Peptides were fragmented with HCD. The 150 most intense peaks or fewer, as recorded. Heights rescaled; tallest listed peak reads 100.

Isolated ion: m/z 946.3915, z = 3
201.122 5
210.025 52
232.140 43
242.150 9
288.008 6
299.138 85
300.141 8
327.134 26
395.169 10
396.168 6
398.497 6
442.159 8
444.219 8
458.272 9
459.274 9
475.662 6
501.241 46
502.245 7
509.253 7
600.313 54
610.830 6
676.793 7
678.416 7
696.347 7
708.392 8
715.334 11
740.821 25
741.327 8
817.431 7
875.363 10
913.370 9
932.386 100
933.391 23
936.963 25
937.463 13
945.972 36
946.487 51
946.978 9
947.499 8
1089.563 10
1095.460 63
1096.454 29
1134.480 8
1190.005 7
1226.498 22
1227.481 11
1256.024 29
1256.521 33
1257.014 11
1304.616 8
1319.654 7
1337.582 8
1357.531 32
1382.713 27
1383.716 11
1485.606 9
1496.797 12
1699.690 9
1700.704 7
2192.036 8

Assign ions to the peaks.
232.140 is y2 +GR | 444.219 is y4 +PD | 501.241 is y5 +G | 600.313 is y6 +V | 715.334 is y7 +D | 875.363 is y8 +C[+57.0215] | 932.386 is y9 +G | 1095.460 is y10 +Y | 1226.498 is y11 +M | 1357.531 is y12 +M | 1485.606 is y13 +Q | 1134.480 is y21²⁺ | 1256.024 is y23²⁺ +N[+0.9840]Q | 327.134 is b2 +YY | 442.159 is b3 +N[+0.9840] | 676.793 is b12²⁺ | 740.821 is b13²⁺ +Q | 1190.005 is y22-NH3²⁺ | 299.138 is a2 | 242.150 is int IQ | 300.141 is a2 iso1 | 502.245 is y5 iso1 | 741.327 is b13²⁺ iso1 | 933.391 is y9 iso1 | 1096.454 is y10 iso1 | 1256.521 is y23²⁺ iso1 | 1257.014 is y23²⁺ iso2

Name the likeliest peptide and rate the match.
1. YYN[+0.9840]QSEAGSHTIQMMYGC[+57.0215]DVGPDGR - 95%
2. YYNQ[+0.9840]SEAGSHTIQMMYGC[+57.0215]DVGPDGR - 5%
These differ only in where the modification sits.